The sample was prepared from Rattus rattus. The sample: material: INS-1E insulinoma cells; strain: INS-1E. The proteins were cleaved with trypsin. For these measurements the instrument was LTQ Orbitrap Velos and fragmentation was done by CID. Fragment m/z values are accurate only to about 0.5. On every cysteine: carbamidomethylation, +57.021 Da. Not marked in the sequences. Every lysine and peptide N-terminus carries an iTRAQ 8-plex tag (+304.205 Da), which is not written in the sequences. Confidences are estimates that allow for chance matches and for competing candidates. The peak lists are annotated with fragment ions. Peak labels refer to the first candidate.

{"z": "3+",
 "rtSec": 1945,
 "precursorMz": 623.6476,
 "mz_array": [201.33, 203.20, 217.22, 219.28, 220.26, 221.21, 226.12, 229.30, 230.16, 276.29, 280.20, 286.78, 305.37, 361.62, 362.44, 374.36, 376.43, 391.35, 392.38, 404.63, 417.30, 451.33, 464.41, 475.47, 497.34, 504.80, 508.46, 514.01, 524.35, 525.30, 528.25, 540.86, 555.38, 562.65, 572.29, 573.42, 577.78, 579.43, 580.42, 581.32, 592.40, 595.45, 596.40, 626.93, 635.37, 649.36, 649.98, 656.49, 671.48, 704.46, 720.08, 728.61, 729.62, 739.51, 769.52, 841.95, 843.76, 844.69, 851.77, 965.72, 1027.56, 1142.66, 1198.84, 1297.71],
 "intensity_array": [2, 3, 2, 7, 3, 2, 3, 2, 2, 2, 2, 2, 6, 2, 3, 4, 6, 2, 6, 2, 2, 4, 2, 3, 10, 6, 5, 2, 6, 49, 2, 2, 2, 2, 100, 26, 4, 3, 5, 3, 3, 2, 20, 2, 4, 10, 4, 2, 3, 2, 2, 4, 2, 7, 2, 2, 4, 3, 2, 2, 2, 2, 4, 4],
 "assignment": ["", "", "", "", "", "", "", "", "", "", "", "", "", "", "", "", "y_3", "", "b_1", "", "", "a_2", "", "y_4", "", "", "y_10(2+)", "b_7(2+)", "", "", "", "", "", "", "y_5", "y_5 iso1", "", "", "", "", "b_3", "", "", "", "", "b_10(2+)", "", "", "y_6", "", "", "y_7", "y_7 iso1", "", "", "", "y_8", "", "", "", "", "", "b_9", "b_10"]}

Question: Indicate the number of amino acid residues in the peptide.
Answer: Its length is 15 residues.

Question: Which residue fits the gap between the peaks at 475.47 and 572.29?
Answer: A difference of 96.82 is observed; it matches proline (P), residue mass 97.05.

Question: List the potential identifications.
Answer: SSLM(ox)DTADGVPVNSR (prob. 99%)

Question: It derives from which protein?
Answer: Disco-interacting protein 2 homolog B (Dip2b, A0ABK0M0J6, Rattus norvegicus), residues 255 to 269.

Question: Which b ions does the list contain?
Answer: b1, b3, b7, b9 and b10.